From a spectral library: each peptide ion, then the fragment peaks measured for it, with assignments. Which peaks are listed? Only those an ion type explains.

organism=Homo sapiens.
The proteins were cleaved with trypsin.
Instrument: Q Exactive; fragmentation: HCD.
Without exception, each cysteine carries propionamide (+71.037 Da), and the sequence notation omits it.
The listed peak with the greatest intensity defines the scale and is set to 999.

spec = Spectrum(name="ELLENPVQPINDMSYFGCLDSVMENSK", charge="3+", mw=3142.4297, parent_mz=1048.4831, peaks=[(234.145, 205, "y2"), (243.134, 473, "b2"), (244.093, 133, "int. EN"), (311.171, 109, "int. NPV"), (325.187, 636, "int. PVQ"), (338.208, 136, "b3-H2O"), (348.188, 434, "y3"), (356.219, 148, "b3"), (357.178, 269, "int. LEN"), (439.228, 174, "int. NPVQ"), (440.214, 618, "int. ENPV"), (459.220, 129, "y4-H2O"), (477.231, 380, "y4"), (485.263, 119, "b4"), (582.280, 151, "b5-NH3"), (599.305, 315, "b5"), (608.271, 859, "y5"), (658.287, 153, "int. PINDMS"), (696.358, 109, "b6"), (707.341, 189, "y6"), (778.406, 176, "b7-NH3"), (794.369, 494, "y7"), (909.399, 730, "y8"), (923.487, 639, "b8"), (1022.485, 500, "y9"), (1196.529, 308, "y10"), (1236.530, 146, "y11-NH3"), (1253.552, 999, "y11"), (1400.620, 553, "y12"), (1650.726, 231, "y14")])
Confidence: 99%

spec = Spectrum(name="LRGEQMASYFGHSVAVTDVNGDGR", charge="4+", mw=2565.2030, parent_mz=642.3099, peaks=[(187.108, 186, "int. SV"), (201.124, 425, "int. VT"), (232.141, 767, "y2"), (404.189, 379, "y4"), (501.204, 232, "y5-NH3"), (518.231, 999, "y5"), (584.317, 218, "b5"), (617.300, 375, "y6"), (689.321, 201, "b12^2+"), (723.832, 318, "b13-H2O^2+"), (732.327, 310, "y7"), (732.839, 367, "b13^2+"), (733.340, 398, "b13^2+ iso1"), (773.368, 388, "b14-H2O^2+"), (782.378, 239, "b14^2+"), (817.892, 618, "b15^2+"), (833.375, 225, "y8"), (975.459, 202, "b18^2+"), (1036.485, 169, "b9"), (1240.584, 200, "b11")])
Confidence: 99%